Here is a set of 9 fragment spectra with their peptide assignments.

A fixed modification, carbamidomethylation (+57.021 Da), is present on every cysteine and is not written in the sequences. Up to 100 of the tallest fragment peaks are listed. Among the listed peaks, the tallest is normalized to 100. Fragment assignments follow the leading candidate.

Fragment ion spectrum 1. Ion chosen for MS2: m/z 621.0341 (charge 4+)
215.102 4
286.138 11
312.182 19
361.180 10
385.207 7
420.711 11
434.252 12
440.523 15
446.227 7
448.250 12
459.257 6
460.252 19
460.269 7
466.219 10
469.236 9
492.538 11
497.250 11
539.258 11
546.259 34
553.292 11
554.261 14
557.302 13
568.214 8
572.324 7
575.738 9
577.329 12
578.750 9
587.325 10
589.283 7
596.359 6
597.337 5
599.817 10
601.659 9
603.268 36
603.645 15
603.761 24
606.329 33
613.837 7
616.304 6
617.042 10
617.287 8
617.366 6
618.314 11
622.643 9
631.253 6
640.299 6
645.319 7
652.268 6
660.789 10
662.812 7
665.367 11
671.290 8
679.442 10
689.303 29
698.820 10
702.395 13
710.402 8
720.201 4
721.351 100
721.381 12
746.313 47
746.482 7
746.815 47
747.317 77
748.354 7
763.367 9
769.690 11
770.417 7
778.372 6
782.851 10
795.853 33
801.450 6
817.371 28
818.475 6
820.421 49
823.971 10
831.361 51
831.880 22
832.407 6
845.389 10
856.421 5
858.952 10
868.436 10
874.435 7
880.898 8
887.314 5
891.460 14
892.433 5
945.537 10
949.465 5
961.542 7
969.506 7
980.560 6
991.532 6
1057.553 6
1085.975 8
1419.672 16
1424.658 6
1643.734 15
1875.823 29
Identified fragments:
  721.351 y5
  747.317 b12^2+ 13C2
  831.361 b14^2+
  820.421 y6
  746.815 b12^2+ 13C
  746.313 b12^2+
  603.268 b9^2+
  795.853 b13^2+
  606.329 y4
  1875.823 b16
  312.182 y2
  1643.734 b14-H2O
  440.523 b10^3+
  891.460 y7
  769.690 b19^3+
  361.180 y5^2+
  845.389 b6-NH3
  880.898 b15^2+
  874.435 y7-NH3
  446.227 y7^2+
  459.257 y3
Assignment: RYPERCNNDNGDVAVDFFHR
P(correct): 90%
Runners-up: none in contention
Molecular formula: C105H153N35O34S; Monoisotopic mass: 2480.1040 Da; Explained intensity: 45%

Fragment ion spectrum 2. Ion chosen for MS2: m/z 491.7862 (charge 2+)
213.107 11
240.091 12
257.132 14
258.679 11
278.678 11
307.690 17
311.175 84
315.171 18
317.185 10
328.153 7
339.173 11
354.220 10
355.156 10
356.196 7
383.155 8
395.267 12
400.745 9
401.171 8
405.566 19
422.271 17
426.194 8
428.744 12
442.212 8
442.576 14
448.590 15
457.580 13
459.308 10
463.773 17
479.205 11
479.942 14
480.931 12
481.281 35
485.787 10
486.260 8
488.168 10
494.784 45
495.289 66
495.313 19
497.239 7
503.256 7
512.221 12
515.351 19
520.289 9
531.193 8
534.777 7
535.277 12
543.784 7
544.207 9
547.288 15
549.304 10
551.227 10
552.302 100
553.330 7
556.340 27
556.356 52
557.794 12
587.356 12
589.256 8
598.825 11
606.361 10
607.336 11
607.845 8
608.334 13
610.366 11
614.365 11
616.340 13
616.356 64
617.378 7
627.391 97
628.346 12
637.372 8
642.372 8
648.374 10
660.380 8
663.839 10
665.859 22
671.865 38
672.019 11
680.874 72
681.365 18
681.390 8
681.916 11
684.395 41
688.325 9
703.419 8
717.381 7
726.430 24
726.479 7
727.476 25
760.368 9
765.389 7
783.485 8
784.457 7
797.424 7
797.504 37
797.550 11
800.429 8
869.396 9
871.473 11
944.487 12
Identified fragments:
  627.391 y6
  797.504 y8
  556.340 y5
  339.173 b4-NH3
  278.678 y5^2+
  610.366 y6-NH3
  356.196 b4
Assignment: ANAVAPNVVK
P(correct): 85%
Runners-up: none in contention
Molecular formula: C43H75N13O13; Monoisotopic mass: 981.5607 Da; Explained intensity: 12%

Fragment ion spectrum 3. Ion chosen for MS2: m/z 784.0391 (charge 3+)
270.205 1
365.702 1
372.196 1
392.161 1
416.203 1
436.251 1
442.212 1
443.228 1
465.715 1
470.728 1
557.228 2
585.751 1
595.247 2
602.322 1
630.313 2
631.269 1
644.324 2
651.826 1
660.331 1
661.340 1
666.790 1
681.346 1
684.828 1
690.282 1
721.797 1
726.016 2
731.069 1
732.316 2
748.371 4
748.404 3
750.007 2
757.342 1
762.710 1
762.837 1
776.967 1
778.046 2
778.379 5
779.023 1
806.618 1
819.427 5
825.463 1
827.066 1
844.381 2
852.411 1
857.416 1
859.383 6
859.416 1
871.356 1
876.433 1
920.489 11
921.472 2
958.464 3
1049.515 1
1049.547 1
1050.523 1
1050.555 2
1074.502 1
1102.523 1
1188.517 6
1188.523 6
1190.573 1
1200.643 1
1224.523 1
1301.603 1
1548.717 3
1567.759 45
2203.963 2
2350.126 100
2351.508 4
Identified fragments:
  1188.517 b10
  859.383 b7
  778.379 precursor-H2O^3+ 13C
  819.427 y7
  748.371 y6
  958.464 b8
  2203.963 b19
  630.313 y11-H2O^2+
  778.046 precursor-H2O^3+
  644.324 y5-NH3
  470.728 b8-H2O^2+
  1050.523 y9 13C
  1301.603 b11
  1049.515 y9
  757.342 b13-H2O^2+
  585.751 b10-H2O^2+
  661.340 y5
Assignment: IRTDDEEVDDLETASQEKEK
P(correct): 90%
Runners-up: none in contention
Molecular formula: C95H156N26O43; Monoisotopic mass: 2349.0820 Da; Explained intensity: 17%

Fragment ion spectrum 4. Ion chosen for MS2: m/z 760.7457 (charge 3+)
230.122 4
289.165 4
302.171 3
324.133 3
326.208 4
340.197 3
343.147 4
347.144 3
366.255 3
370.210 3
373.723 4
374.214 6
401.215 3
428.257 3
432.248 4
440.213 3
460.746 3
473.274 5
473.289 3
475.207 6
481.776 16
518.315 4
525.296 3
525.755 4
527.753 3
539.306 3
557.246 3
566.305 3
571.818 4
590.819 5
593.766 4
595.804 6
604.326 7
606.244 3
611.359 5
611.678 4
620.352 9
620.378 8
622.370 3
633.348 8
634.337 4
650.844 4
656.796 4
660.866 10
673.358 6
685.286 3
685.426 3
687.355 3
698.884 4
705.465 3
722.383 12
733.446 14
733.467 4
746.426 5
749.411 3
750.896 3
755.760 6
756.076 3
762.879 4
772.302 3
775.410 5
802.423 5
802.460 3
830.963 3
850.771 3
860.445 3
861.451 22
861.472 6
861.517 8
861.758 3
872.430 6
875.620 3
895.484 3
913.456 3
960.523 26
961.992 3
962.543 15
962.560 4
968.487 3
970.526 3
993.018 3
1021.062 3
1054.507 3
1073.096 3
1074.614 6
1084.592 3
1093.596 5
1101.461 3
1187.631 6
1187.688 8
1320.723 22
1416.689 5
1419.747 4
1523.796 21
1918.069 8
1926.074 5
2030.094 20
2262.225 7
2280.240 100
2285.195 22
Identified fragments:
  2280.240 precursor
  960.523 y9
  1320.723 b11
  861.451 y8
  2030.094 y18
  481.776 b8^2+
  962.543 b8
  733.446 b6
  660.866 b11^2+
  620.352 b5
  633.348 y6
  861.517 b7
  604.326 b10^2+
  595.804 b10-NH3^2+
  1093.596 b9
  746.426 y7
  473.274 b8-NH3^2+
  518.315 y5
  1419.747 y13
  650.844 y12-H2O^2+
  289.165 y3
  347.144 internal-TMN
  302.171 b5-NH3^2+
Assignment: HILQQLQTMNIVDLDTKGGR
P(correct): 99%
Runners-up: none in contention
Molecular formula: C97H166N30O31S; Monoisotopic mass: 2279.2056 Da; Explained intensity: 48%; Species: Arabidopsis thaliana

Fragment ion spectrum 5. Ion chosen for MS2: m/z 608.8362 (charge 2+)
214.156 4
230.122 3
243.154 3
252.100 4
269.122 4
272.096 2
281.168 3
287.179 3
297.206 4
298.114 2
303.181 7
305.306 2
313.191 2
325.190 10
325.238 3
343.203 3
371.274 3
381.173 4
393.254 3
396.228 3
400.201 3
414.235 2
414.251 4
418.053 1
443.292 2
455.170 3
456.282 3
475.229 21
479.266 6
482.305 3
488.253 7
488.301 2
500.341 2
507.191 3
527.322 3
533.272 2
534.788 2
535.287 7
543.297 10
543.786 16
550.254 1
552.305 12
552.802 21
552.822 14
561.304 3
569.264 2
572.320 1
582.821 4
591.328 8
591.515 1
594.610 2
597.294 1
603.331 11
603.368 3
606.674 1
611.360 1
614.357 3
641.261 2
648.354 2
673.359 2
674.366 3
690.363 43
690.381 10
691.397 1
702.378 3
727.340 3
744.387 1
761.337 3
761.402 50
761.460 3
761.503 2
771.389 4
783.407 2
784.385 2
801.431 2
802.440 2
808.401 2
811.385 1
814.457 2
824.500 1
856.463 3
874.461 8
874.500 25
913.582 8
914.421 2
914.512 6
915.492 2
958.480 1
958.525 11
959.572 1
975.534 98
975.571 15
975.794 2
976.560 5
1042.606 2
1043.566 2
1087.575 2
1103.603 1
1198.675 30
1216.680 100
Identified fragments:
  1216.680 precursor
  975.534 y9
  761.402 y7
  690.363 y6
  475.229 y4
  543.786 y10-NH3^2+
  552.305 y10^2+
  603.331 y5
  543.297 y10-H2O^2+
  325.190 b3-H2O
  874.461 y8
  303.181 y2
  914.512 b9
  479.266 y9-H2O^2+
  214.156 a2
  527.322 b5
  614.357 b6
  456.282 b4
  400.201 y3-H2O
  856.463 y8-H2O
  343.203 b3
  958.480 y9-NH3
  1103.603 y10
  744.387 y7-NH3
Assignment: IQTLASKGDQR
P(correct): 99%
Runners-up: none in contention
Molecular formula: C50H89N17O18; Monoisotopic mass: 1215.6571 Da; Explained intensity: 58%

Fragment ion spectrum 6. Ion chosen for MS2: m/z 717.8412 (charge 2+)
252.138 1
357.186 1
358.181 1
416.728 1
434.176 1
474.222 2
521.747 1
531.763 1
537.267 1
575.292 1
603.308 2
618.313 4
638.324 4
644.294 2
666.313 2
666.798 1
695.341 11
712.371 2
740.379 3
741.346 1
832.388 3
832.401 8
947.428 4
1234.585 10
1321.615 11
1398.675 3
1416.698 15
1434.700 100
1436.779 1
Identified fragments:
  1434.700 precursor
  1321.615 y13
  695.341 y7
  1234.585 y12
  638.324 y6
  947.428 y9
  832.388 y8
  740.379 b7
  603.308 b6
  712.371 a7
  474.222 y9^2+
  521.747 y10-H2O^2+
  537.267 y5
  357.186 b4-H2O
Assignment: LSSSLDHGTSSTSR
P(correct): 90%
Runners-up: none in contention
Molecular formula: C56H95N19O25; Monoisotopic mass: 1433.6746 Da; Explained intensity: 78%

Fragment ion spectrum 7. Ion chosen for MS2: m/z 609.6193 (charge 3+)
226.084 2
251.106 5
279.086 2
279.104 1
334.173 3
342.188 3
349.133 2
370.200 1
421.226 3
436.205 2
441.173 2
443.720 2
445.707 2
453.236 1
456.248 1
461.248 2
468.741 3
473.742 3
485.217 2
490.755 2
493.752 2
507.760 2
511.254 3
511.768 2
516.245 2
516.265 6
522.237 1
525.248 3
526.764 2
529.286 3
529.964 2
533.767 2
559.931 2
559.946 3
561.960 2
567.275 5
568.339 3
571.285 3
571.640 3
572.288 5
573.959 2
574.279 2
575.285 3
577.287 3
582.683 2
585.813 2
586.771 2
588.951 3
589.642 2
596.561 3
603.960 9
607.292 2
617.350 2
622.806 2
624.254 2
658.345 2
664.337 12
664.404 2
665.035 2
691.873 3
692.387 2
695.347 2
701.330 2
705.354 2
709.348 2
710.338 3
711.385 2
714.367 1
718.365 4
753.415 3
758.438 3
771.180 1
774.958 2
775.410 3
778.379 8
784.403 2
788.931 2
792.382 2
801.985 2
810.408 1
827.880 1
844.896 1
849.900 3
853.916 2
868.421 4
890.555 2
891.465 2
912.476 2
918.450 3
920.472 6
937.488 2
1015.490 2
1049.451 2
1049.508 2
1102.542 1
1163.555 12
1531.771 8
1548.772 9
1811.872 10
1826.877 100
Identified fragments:
  1826.877 precursor
  664.337 y5
  1163.555 b9
  1548.772 y12
  603.960 precursor-NH3^3+
  1531.771 y12-NH3
  778.379 y6
  920.472 b7
  251.106 a2
  567.275 y4
  718.365 y11^2+
  571.285 y13^3+
  525.248 b8^2+
  516.245 b8-H2O^2+
  445.707 y7-NH3^2+
  709.348 y11-H2O^2+
  1049.508 b8
  436.205 y3-NH3
  279.104 b2
  453.236 y3
Assignment: DYLERDKENPNMFR
P(correct): 90%
Runners-up: none in contention
Molecular formula: C78H119N23O26S; Monoisotopic mass: 1825.8417 Da; Explained intensity: 51%

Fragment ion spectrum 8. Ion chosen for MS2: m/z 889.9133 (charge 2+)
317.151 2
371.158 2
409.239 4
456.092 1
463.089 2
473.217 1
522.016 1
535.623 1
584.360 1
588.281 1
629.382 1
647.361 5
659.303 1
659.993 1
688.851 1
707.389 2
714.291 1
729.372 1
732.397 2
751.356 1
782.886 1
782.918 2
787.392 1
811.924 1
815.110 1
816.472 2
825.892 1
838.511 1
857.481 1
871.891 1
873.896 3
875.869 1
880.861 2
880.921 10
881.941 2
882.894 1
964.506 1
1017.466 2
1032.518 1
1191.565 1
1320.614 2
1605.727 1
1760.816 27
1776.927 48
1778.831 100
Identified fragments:
  1778.831 precursor
  880.921 precursor-H2O^2+
  409.239 y3
  1017.466 b10
  1320.614 y11
  317.151 b3
  825.892 y15^2+
  1191.565 y10
Assignment: QSTAAEDNSIDTHPHR
P(correct): 90%
Runners-up: none in contention
Molecular formula: C71H111N25O29; Monoisotopic mass: 1777.7980 Da; Explained intensity: 49%

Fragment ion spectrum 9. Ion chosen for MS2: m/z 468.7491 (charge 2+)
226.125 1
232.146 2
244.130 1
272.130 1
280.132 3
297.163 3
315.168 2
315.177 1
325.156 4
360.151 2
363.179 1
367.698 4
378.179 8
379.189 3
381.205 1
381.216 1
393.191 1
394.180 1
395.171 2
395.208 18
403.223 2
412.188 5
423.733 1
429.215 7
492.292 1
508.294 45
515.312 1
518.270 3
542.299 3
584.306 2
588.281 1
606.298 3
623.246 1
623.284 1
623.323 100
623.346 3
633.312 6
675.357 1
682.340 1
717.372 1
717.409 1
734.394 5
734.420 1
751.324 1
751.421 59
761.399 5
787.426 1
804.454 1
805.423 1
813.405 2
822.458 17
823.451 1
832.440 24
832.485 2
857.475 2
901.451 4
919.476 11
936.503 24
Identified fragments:
  623.323 y5
  751.421 y6
  508.294 y4
  936.503 precursor
  395.208 y3
  822.458 y7
  378.179 y3-NH3
  429.215 b4
  412.188 b4-NH3
  734.394 y6-NH3
  367.698 y6-NH3^2+
  542.299 b5
  297.163 b3-NH3
  606.298 y5-NH3
  403.223 y7-NH3^2+
  315.168 internal-AKD
  232.146 y2
  804.454 y7-H2O
  244.130 internal-KD
  805.423 y7-NH3
Assignment: NAKDIYGR
P(correct): 99%
Runners-up: none in contention
Molecular formula: C40H65N13O13; Monoisotopic mass: 935.4825 Da; Explained intensity: 75%

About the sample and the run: The biological source of the sample is Arabidopsis thaliana. Seedling proteins extracted in sucrose/Tris buffer, anti-GFP magnetic bead immunoprecipitation, DTT reduction, iodoacetamide alkylation, trypsin digestion; Easy-nLC 1200 coupled to timsTOF Pro LC-MS/MS. Sample details: material: seedlings; time: 10 days; extract: anti-GFP immunoprecipitation. Digestion enzyme: trypsin. Acquired on timsTOF Pro with CID.